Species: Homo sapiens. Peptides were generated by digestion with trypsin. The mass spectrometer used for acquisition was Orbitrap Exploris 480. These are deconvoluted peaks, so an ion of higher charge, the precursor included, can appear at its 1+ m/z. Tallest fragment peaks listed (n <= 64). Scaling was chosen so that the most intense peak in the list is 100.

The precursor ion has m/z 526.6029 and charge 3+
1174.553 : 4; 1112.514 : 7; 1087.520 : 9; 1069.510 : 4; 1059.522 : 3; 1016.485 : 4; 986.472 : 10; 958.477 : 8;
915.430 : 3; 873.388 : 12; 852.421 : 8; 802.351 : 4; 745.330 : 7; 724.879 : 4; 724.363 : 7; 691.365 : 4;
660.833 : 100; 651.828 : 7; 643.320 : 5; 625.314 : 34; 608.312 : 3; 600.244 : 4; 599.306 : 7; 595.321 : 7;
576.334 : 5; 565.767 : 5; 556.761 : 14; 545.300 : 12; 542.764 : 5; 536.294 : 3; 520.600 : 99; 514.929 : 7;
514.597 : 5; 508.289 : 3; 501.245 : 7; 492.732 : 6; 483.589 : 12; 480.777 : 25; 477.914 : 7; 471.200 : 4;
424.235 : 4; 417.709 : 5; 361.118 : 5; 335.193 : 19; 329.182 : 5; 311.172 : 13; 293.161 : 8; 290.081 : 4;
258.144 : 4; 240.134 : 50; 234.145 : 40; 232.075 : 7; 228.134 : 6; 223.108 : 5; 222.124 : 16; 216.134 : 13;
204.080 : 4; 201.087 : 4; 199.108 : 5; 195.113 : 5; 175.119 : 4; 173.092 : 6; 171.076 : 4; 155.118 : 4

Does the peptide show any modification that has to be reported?
Yes, record carbamidomethylation on C4.

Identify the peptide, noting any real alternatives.
EKAC(cam)EIRDQITSK
Reliability: 99%
Competing matches: none found

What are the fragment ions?
y2+ = 234.145; y3+ = 335.193; y5+ = 576.334; y6+ = 691.365; y7++ = 424.235; y8++ = 480.777; y9++ = 545.300; y10++ = 625.314; y11++ = 660.833; y12++ = 724.879; y12+++ = 483.589; b2+ = 258.144; b3+ = 329.182; b9++ = 565.767; y2-H2O+ = 216.134; y9-H2O++ = 536.294; y11-H2O++ = 651.828; b2-H2O+ = 240.134; b3-H2O+ = 311.172; b4-H2O+ = 471.200; b5-H2O+ = 600.244; b8-H2O++ = 492.732; b9-H2O+ = 1112.514; b9-H2O++ = 556.761; precursor-H2O+++ = 520.600; internal-AC(cam)-CO = 204.080; internal-AC(cam) = 232.075; internal-C(cam)E = 290.081; internal-AC(cam)E = 361.118